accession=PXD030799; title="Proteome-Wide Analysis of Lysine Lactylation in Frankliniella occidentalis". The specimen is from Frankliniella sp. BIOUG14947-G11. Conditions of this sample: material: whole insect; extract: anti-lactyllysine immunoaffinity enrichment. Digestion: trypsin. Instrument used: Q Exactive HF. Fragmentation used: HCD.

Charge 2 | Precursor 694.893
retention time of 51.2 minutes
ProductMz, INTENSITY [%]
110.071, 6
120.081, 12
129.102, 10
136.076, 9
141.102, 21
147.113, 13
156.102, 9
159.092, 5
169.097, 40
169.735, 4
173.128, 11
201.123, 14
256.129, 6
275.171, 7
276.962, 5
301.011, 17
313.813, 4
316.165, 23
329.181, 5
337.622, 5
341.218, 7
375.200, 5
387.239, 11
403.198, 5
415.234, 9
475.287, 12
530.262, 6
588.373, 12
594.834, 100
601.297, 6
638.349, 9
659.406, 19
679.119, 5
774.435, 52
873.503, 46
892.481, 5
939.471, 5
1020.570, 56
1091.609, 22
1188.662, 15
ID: ISPAFVDAIK(+72.02)QK (confidence 0.45); or LSPAFVDAIK(+72.02)QK (confidence 0.40)
Leucine and isoleucine cannot be told apart here.
Observed mass: 1387.771 Da
Annotated peaks, taking the likeliest candidate:
120.08 Imm-F
129.10 y(1)-18
141.10 PA-28 internal
147.11 y(1)
169.10 PA internal
173.13 a(2)
201.12 b(2)
256.13 SPA internal
275.17 y(2)
316.17 PAF internal
329.18 K(+72.02)Q internal
403.20 SPAF internal
415.23 PAFV internal
475.29 y(3)
530.26 PAFVD internal
588.37 y(4)
594.83 y(10)^2+
601.30 PAFVDA internal
638.35 y(11)^2+
659.41 y(5)
774.44 y(6)
873.50 y(7)
1020.57 y(8)
1091.61 y(9)
1188.66 y(10)